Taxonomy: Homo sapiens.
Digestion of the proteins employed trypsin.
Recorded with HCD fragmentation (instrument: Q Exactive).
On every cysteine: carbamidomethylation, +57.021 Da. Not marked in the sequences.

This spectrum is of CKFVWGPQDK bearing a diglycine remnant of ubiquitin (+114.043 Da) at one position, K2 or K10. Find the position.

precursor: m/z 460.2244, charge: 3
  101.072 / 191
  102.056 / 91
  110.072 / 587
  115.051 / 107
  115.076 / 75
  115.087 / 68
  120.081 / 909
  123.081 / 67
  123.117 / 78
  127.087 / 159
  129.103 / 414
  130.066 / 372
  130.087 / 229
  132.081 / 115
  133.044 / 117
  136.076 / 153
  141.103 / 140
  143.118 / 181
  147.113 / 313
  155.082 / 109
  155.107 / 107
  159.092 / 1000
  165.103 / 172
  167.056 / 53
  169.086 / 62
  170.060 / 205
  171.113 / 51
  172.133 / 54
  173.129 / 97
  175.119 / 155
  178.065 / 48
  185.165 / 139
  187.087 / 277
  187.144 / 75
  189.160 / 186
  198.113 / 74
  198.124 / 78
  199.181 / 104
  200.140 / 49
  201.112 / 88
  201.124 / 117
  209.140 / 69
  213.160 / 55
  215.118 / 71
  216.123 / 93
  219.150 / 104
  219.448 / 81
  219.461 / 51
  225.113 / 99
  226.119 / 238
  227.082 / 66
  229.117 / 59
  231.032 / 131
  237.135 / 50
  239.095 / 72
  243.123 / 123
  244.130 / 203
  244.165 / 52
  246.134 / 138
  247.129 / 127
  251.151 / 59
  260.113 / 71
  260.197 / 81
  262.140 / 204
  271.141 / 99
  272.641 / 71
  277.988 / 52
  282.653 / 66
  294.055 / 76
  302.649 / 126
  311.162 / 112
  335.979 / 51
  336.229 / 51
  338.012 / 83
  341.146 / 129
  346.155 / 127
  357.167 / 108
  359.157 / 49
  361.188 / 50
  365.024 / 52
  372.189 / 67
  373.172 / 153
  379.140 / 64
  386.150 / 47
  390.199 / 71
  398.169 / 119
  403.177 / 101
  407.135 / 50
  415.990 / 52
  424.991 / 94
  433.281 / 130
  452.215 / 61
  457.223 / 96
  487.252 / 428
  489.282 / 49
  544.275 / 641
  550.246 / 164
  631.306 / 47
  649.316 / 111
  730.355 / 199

Fits K2, not K10: y1 at 147.113, y4 at 487.252 and y5 at 544.275. The answer is K2, corresponding to CK(+114.04)FVWGPQDK.

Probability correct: 0.99
What each peak is:
* 101.072 = immonium Q
* 120.081 = immonium F
* 129.103 = y1-H2O
* 130.087 = y1-NH3
* 133.044 = a1
* 147.113 = y1
* 159.092 = immonium W
* 244.130 = y4²⁺
* 262.140 = y2
* 272.641 = y5²⁺
* 341.146 = internal PQD
* 357.167 = y6-NH3²⁺
* 372.189 = y3-H2O
* 373.172 = y3-NH3
* 386.150 = b2-NH3
* 390.199 = y3
* 398.169 = internal GPQD
* 403.177 = b2
* 487.252 = y4
* 489.282 = internal K(+114.04)FV
* 544.275 = y5
* 550.246 = b3
* 631.306 = b4-H2O
* 649.316 = b4
* 730.355 = y6